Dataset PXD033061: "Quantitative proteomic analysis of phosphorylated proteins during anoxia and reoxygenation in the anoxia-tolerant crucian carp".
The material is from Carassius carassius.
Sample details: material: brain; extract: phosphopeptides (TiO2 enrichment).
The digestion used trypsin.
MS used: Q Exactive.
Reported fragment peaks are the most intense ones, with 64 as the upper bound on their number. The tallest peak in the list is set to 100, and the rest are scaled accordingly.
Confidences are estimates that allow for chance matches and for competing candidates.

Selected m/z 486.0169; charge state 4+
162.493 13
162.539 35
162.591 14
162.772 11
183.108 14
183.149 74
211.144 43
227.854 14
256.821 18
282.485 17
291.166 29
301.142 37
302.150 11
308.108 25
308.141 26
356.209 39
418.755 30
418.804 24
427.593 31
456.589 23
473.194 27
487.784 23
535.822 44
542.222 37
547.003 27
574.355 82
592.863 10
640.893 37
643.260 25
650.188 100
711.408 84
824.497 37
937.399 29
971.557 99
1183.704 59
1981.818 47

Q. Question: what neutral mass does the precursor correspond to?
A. 1940.038 Da, obtained as 4 × (m/z − 1.00728).

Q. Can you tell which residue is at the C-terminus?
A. Residue: lysine (K).

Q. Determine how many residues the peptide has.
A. A total of 19 residues.

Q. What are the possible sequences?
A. DGKGDSTPLVFLHGLLGSK [99%]

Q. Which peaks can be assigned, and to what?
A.
291.166	y3
574.355	y6
711.408	y7
356.209	y7++
824.497	y8
971.557	y9
535.822	y10++
1183.704	y11
640.893	y12++
427.593	y12+++
473.194	b5
542.222	b6-H2O
643.260	b7-H2O
183.149	internal PL-CO
211.144	internal PL

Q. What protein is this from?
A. sn-1-specific diacylglycerol lipase ABHD11 (LOC113063959, A0A6P6M0K3, Carassius auratus), residues 55 to 73 (shared; other genes: 1).

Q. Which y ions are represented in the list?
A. y3, y6, y7, y8, y9, y10, y11 and y12.

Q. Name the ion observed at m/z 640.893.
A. At m/z 640.893 the ion is y12++, which denotes the last 12 residues (PLVFLHGLLGSK), charge 2+.